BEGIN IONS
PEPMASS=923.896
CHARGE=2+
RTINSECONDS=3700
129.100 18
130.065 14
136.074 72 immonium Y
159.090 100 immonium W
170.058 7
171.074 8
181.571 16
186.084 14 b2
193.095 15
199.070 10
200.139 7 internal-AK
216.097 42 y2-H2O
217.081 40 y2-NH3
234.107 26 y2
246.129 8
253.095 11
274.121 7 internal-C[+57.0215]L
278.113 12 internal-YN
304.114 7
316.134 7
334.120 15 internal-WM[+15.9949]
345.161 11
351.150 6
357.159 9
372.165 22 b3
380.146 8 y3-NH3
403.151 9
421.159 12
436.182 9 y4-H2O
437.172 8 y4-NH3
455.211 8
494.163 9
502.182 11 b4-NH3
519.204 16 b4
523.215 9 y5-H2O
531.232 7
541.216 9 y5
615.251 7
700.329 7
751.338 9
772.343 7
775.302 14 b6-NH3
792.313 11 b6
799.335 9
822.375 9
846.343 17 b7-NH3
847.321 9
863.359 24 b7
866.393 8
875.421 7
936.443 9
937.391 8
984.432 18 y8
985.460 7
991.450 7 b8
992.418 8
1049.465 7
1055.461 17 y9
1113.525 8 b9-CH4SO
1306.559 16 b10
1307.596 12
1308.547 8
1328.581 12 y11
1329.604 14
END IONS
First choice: ANWM[+15.9949]C[+57.0215]LAKWESGYNT (confidence 0.99)
Mods: oxidation on M4 and carbamidomethylation on C5; Backbone bonds with an ion: 8 of 14; From protein: Lysozyme C (LYZ, P61626); Residues: 44-58; Organism: Homo sapiens; Neutral mass: 1845.777 Da; Order not fixed by the main ion series: A1-N2, C5-L6, W9-E10, S11-Y13, N14-T15

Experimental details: Sampled organism(s): Homo sapiens. Conditions of this sample: material: tear fluid; extract: endogenous peptides (10 kDa filtrate). No enzymatic digestion preceded the measurement of these peptides. Run on Orbitrap Eclipse, fragmented with HCD.